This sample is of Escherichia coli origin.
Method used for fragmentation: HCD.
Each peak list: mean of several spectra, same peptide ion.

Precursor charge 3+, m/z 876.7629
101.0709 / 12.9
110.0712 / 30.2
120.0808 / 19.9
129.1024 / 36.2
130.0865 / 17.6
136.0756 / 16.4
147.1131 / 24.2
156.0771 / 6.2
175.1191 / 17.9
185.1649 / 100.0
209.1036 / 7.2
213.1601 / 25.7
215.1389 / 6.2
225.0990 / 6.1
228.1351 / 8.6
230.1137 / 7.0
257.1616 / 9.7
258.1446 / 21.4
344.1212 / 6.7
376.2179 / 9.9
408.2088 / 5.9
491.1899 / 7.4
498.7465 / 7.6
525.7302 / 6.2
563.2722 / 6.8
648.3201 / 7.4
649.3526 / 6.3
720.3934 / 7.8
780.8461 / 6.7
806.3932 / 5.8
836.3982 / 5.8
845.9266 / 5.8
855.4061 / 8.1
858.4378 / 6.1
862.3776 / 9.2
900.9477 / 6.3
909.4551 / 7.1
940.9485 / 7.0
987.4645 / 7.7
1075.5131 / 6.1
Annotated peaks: y1 (147.11) | y3 (376.22) | y6 (649.35) | y7 (720.39) | b2 (213.16) | y1-H2O (129.10) | y1-NH3 (130.09) | y2-H2O (257.16) | y2-NH3 (258.14) | a2 (185.16) | internal-HA (209.10) | internal-IN (228.14) | internal-TQ (230.11) | internal-NDN (344.12) | internal-NDNF (491.19) | Imm-Q (101.07) | Imm-H (110.07) | Imm-F (120.08)
Interpretation: VINDNFGIIEGLM[Oxidation]TTVHATTATQK, carrying a potassium ion in place of a proton (+37.956 Da) at an undetermined site (confidence 60%)